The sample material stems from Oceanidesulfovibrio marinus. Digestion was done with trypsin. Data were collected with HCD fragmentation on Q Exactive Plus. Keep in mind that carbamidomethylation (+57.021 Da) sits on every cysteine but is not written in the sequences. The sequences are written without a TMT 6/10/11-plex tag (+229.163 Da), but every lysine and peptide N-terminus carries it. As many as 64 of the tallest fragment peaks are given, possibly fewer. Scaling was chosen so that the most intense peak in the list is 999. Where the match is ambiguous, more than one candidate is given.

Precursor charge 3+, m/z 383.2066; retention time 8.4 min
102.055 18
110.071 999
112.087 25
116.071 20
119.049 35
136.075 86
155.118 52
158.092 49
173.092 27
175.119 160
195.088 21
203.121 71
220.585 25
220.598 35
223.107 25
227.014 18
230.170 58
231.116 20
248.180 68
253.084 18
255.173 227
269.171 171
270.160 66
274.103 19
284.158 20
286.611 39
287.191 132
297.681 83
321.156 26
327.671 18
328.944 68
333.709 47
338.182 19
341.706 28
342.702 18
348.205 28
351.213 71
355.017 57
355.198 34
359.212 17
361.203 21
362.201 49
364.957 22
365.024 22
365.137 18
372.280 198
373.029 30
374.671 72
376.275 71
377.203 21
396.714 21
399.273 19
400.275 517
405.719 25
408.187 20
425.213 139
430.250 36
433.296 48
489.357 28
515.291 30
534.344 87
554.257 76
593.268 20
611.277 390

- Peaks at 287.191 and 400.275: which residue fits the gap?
  Between the peaks lies a gap of 113.084, matching leucine or isoleucine (L/I), for which the residue mass is 113.084.

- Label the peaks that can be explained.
  175.119 [y1]; 338.182 [y2]; 425.213 [y3]; 554.257 [y4]; 611.277 [y5]; 374.671 [y6++]; 287.191 [b1]; 400.275 [b2]; 269.171 [b3++]; 297.681 [b4++]; 362.201 [b5++]; 405.719 [b6++]; 158.092 [y1-NH3]; 321.156 [y2-NH3]; 408.187 [y3-NH3]; 593.268 [y5-H2O]; 396.714 [b6-H2O++]; 372.280 [a2]; 377.203 [p-H2O+++]; 195.088 [int(HG)]; 274.103 [int(GES)]; 102.055 [E immonium]; 110.071 [H immonium]; 112.087 [R-NH3 immonium]; 136.075 [Y immonium]; 230.170 [intact tag]

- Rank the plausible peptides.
  GLHGESYR 0.99

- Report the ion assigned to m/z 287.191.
  m/z 287.191 is identified as b1, representing the first residue (G), charge 1+.

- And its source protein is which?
  Beta-phosphoglucomutase (DQK91_13155, A0A6P1ZF19), residues 601 to 608.

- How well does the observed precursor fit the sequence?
  Compared with the calculated m/z (383.2068), the error amounts to -0.4 ppm.

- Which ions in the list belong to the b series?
  b1, b2, b3, b4, b5 and b6.